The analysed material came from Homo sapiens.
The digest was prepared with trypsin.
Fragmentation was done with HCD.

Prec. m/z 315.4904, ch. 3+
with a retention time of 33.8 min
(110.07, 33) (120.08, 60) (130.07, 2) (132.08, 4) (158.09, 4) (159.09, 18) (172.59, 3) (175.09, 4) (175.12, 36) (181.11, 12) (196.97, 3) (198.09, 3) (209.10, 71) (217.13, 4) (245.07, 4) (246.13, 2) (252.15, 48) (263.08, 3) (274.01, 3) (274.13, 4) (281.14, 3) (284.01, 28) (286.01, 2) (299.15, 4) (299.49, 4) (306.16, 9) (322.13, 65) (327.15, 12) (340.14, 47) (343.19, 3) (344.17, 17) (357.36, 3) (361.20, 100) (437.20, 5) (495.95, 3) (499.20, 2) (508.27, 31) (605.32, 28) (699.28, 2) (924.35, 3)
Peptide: HAMPFWR
Certainty: 99%
Mods: none
Formula: C45H61N13O8S
Monoisotopic mass: 943.4487 Da
Backbone bonds with an ion: 5 of 6
Protein match: Protein phosphatase EYA1 (EYA1, Q99502)
Measured neutral mass: 943.449 Da
Residues the ladder does not order: H1-A2
Assignments:
ion	m/z
imm H	110.07
imm F	120.08
y1-NH3	158.09
imm W	159.09
y2-NH3^2	172.59
y1	175.12
a2	181.11
b2	209.10
b3-H2O	322.13
b3	340.14
y2-H2O	343.19
y2-NH3	344.17
y2	361.20
b4	437.20
y3	508.27
y4	605.32